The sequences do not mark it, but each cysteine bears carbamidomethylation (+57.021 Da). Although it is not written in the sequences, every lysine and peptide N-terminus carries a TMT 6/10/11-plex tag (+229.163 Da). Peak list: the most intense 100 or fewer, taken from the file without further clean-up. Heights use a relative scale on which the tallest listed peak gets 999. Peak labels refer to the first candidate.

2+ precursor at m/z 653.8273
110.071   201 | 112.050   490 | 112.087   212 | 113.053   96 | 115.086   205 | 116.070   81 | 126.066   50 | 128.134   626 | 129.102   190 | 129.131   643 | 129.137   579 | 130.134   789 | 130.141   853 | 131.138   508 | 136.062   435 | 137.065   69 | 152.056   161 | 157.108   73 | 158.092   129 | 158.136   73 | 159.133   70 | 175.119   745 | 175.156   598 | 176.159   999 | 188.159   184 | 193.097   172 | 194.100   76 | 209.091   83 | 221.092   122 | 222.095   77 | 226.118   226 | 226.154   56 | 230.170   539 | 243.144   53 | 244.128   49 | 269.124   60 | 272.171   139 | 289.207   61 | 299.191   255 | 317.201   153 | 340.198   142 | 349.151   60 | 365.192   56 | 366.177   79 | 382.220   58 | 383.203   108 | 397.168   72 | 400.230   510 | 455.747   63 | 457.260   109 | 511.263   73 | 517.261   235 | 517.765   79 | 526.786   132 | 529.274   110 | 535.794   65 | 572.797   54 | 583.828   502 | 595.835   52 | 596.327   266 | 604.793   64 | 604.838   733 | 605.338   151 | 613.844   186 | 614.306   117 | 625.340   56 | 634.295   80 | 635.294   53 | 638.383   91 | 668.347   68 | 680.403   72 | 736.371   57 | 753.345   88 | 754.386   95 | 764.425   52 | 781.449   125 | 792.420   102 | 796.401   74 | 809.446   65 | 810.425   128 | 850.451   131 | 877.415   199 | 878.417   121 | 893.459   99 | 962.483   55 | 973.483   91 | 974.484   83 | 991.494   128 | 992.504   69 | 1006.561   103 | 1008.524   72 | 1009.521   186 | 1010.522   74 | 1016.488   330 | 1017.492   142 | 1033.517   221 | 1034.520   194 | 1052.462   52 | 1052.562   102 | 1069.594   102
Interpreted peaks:
imm(R-NH3)	112.087
reporter	128.134
reporter	129.131
reporter	129.137
reporter	130.134
reporter	130.141
reporter	131.138
y_1-H2O+	157.108
y_1-NH3+	158.092
y_1+	175.119
cleaved tag	230.170
y_3-H2O+	382.220
y_3-NH3+	383.203
b_1+	397.168
y_3+	400.230
y_7++	455.747
y_4-H2O+	511.263
y_4+	529.274
prec-H3PO4++	604.838
prec-H3PO4++ isotope	605.338
y_5-NH3+	668.347
b_4-H3PO4+	680.403
int PQREPQ	736.371
y_6-NH3+	796.401
b_5-H3PO4+	809.446
y_7-NH3+	893.459
Interpretation: S[Phospho]PQREPQR (95%)
Modified residues: phosphorylation on S1
Calculated monoisotopic mass: 1305.6394 Da
Share of listed intensity explained: 42%
Backbone bonds with an ion: 4 of 7
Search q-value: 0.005
From protein: Serine/threonine-protein kinase PAK 4 (PAK4, O96013)
Organism: Homo sapiens
Measured neutral mass: 1305.640 Da
Order taken from the database: P2-R4, P6-Q7

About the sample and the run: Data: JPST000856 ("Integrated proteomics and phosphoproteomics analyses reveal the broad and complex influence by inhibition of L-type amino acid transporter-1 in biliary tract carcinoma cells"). The specimen is from Homo sapiens. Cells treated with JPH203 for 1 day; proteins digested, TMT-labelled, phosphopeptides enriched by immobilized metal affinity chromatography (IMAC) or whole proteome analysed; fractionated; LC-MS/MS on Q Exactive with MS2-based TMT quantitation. Enzyme used for proteolysis: trypsin. MS used: Q Exactive.